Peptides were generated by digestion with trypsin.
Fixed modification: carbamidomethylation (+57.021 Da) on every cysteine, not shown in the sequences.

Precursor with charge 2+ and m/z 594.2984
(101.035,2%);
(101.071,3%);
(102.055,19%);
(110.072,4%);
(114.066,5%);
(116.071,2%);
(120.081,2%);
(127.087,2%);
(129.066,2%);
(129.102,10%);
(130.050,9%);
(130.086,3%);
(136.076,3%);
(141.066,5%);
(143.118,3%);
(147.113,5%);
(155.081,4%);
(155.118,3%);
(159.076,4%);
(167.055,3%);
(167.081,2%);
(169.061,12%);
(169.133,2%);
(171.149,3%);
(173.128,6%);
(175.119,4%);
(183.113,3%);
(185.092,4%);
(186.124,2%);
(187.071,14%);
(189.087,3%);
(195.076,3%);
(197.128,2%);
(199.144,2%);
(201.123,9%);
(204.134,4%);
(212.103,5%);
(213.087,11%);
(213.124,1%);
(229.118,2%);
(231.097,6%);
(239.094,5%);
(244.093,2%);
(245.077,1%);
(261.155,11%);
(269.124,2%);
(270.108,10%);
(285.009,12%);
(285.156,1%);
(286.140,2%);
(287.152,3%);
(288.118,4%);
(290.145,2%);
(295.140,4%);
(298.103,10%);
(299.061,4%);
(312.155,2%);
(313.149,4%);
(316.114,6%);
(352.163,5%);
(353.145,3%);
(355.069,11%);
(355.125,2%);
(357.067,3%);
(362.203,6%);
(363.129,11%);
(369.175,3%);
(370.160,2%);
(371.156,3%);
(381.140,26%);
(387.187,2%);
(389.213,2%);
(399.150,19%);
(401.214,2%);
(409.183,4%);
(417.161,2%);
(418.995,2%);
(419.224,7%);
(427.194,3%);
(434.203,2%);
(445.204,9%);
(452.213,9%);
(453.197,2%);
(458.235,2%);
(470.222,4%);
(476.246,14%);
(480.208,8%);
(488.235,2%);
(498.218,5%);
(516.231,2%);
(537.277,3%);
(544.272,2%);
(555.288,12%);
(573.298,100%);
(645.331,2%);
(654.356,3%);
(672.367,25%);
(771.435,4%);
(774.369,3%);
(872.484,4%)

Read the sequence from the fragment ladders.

Precursor m/z = 594.2984, charge = 2+, neutral mass = 1186.582 Da.

Series: y; read from: C-terminus; start: water plus a proton (19.018):
y1 147.113: +128.095 = K
y2 204.134: +57.021 = G
y3 261.155: +57.021 = G
y4 362.203: +101.048 = T
y5 419.224: +57.021 = G
y6 476.246: +57.022 = G
y7 573.298: +97.052 = P
y8 672.367: +99.069 = V
y9 771.435: +99.068 = V
y10 872.484: +101.049 = T
Step from the last y ion to MH+: 315.11 = a mass that would fit E + W

b ladder as read from the N-terminus, with a proton (1.007) as the base:
b ion 187.071: +186.064 = a mass that would fit W, or A + D, or E + G
b ion 316.114: +129.043 = E
b ion 417.161: +101.047 = T
b ion 516.231: +99.070 = V

Partial sequence: (186.064 Da)ETVVPGGTGGK.

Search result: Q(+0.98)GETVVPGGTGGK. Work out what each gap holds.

186.064: Q(+0.98)G, 186.064 by calculation
Its calculated mass is 1186.583 Da, and the precursor gives 1186.582.

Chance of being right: 99%
Ion assignments:
a1	102.055
internal-PG-CO	127.087
y1-H2O	129.102
y1-NH3	130.086
y1	147.113
internal-PG	155.081
a2	159.076
b2-H2O	169.061
internal-VP-CO	169.133
internal-VV-CO	171.149
internal-TV-CO	173.128
internal-TV-H2O	183.113
y2-H2O	186.124
b2	187.071
internal-VP	197.128
internal-VV	199.144
internal-TV	201.123
y2	204.134
internal-PGG	212.103
internal-ET-H2O	213.087
internal-ET	231.097
y3	261.155
y7 2+	287.152
a3	288.118
b3-H2O	298.103
internal-PGGT	313.149
b3	316.114
y4	362.203
internal-GETV	387.187
b4-H2O	399.150
y5-H2O	401.214
b4	417.161
y5	419.224
internal-PGGTGG	427.194
y6-H2O	458.235
y6	476.246
a5	488.235
b5-H2O	498.218
b5	516.231
y7-H2O	555.288
y7	573.298
y8-H2O	654.356
y8	672.367
y9	771.435
y10	872.484